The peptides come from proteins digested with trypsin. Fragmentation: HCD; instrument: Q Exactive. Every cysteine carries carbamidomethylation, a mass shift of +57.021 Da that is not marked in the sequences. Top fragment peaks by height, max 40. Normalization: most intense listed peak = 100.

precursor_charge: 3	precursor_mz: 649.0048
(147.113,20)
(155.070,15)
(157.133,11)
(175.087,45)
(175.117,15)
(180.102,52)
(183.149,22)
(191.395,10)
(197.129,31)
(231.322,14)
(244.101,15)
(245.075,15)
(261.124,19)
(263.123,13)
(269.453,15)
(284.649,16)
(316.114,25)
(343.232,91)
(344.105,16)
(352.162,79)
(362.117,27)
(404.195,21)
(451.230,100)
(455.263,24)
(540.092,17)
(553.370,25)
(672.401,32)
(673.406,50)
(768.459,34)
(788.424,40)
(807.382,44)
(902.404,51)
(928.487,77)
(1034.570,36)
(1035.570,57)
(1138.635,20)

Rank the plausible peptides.
DVHVPVCPLCNTPIPVK
Match confidence: 0.99
Next best: none close

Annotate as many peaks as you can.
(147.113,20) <y1>
(155.070,15) <unassigned>
(157.133,11) <unassigned>
(175.087,45) <unassigned>
(175.117,15) <unassigned>
(180.102,52) <unassigned>
(183.149,22) <unassigned>
(191.395,10) <unassigned>
(197.129,31) <int. VP>
(231.322,14) <unassigned>
(244.101,15) <unassigned>
(245.075,15) <unassigned>
(261.124,19) <unassigned>
(263.123,13) <unassigned>
(269.453,15) <unassigned>
(284.649,16) <unassigned>
(316.114,25) <unassigned>
(343.232,91) <y3>
(344.105,16) <unassigned>
(352.162,79) <b3>
(362.117,27) <unassigned>
(404.195,21) <b7^2>
(451.230,100) <b4>
(455.263,24) <unassigned>
(540.092,17) <unassigned>
(553.370,25) <y5>
(672.401,32) <unassigned>
(673.406,50) <unassigned>
(768.459,34) <y7>
(788.424,40) <y14-H2O^2>
(807.382,44) <b7>
(902.404,51) <unassigned>
(928.487,77) <y8>
(1034.570,36) <unassigned>
(1035.570,57) <unassigned>
(1138.635,20) <y10>

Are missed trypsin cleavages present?
Zero.